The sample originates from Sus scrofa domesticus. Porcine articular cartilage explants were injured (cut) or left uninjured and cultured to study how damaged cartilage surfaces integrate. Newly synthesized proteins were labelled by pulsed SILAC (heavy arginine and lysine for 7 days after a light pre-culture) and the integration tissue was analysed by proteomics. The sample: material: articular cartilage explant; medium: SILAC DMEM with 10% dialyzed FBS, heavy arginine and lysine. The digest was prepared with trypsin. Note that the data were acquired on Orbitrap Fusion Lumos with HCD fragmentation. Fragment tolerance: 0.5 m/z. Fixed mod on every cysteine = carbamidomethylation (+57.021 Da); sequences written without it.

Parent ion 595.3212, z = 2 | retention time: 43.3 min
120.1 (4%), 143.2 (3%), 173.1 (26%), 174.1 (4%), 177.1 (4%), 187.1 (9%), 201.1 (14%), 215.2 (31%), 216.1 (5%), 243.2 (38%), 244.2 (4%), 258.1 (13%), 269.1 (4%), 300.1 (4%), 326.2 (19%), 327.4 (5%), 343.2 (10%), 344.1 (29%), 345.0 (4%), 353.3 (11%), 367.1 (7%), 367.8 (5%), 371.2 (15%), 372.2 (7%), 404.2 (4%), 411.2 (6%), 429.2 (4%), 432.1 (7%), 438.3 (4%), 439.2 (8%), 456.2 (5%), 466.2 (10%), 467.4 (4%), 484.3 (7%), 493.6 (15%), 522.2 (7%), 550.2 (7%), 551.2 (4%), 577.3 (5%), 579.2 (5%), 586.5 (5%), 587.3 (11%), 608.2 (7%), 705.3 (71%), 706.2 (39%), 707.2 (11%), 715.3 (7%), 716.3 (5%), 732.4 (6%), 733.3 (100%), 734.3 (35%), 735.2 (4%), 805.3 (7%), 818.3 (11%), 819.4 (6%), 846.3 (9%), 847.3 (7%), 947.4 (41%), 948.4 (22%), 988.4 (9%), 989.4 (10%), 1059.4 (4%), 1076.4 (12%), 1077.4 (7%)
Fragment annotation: 522.2: y4+; 733.3: y6+ +PN; 367.1: y6++; 846.3: y7+ +I; 947.4: y8+ +T; 1076.4: y9+ +E; 243.2: b2+ +IE; 344.1: b3+ +T; 1059.4: y9-NH3+; 326.2: b3-H2O+; 439.2: b4-H2O+; 215.2: a2+; 429.2: a4+; 587.3: prec-NH3++; 120.1: imm(F); 734.3: y6+ iso1; 948.4: y8+ iso1; 1077.4: y9+ iso1
First choice: IETIPNGYFK[Label:13C(6)15N(2)]
Estimated confidence: 99%
Other possibilities: -
Theoretical neutral mass: 1188.6270 Da
Matched intensity: 47%
Cleavages seen: 5 of 9
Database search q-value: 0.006
Observed mass: 1188.628 Da